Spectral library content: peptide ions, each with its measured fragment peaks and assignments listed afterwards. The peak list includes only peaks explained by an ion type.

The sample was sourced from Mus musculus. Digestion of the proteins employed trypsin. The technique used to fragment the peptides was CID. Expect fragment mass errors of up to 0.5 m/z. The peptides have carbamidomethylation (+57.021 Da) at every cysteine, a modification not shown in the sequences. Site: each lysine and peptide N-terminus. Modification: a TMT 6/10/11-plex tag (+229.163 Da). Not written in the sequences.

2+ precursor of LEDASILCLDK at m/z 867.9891
    343.22  12 [b1]
    376.29  74 [y1]
    472.20  19 [b2]
    491.19  12 [y2]
    587.19  100 [b3]
    588.05  11 [b3 isotope]
    604.24  11 [y3]
    658.02  30 [b4]
    745.19  25 [b5]
    764.15  26 [y4]
    840.30  12 [b6-H2O]
    877.28  34 [y5]
    971.45  20 [b7]
    990.57  35 [y6]
    1077.40  20 [y7]
    1148.50  83 [y8]
    1149.50  17 [y8 isotope]
    1244.53  86 [b9]
    1263.51  20 [y9]
    1359.69  86 [b10]
    1360.65  10 [b10 isotope]
    1392.53  21 [y10]
Estimated confidence: firm

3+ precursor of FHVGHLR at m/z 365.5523
    291.19  70 [y5^2]
    425.14  17 [y3]
    482.10  99 [y4]
    483.20  10 [y4 isotope]
    514.14  100 [b2]
    515.14  12 [b2 isotope]
Estimated confidence: firm

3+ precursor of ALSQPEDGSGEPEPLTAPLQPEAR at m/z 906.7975
    405.72  4 [y7^2]
    472.21  49 [y4]
    597.22  25 [y11^2]
    600.22  4 [y5]
    629.27  16 [b4]
    630.37  7 [b4 isotope]
    709.75  24 [y13^2]
    810.29  50 [y7]
    846.50  4 [y16^2]
    869.25  26 [b15^2]
    881.30  16 [y8]
    882.40  12 [y8 isotope]
    946.47  100 [b17-H2O^2 or b17-NH3^2]
    955.47  26 [b17^2]
    970.42  4 [b7]
    982.45  9 [y9]
    983.39  5 [y9 isotope]
    1114.51  5 [b9]
    1192.59  5 [y11]
    1300.53  31 [b11]
    1301.53  31 [b11 isotope]
    1418.62  6 [y13]
    1526.53  7 [b13]
    1908.77  5 [b17]
Estimated confidence: firm